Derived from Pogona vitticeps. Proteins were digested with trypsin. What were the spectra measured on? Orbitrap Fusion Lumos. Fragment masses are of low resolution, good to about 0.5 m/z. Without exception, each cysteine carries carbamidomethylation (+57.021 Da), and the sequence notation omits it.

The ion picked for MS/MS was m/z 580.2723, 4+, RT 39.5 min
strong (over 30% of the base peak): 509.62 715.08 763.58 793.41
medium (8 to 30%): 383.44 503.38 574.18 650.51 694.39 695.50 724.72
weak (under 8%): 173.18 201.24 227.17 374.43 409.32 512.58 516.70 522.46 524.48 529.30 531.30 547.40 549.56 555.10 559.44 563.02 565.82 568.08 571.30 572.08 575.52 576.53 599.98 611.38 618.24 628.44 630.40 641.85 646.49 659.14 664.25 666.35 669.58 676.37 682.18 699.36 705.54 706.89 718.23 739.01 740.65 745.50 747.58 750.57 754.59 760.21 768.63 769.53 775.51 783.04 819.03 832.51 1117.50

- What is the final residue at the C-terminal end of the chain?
  Arginine, R.

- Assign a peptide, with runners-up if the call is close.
  FSSRESVPETSRSEGASDFSR
Probability: 99%

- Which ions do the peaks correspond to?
  409.32: y3
503.38: y14-H2O+++
509.62: y14+++
599.98: y11++
611.38: y5
650.51: y12++
676.37: b6-H2O
694.39: b6
695.50: b6 13C
715.08: y13++
724.72: y20+++
763.58: y14++
775.51: b7-H2O
793.41: b7
819.03: b15++

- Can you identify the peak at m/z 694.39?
  The identity of the m/z 694.39 peak is b6: the first 6 residues (FSSRES), charge 1+.

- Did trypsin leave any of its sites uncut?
  missed=2; after R4 and R12.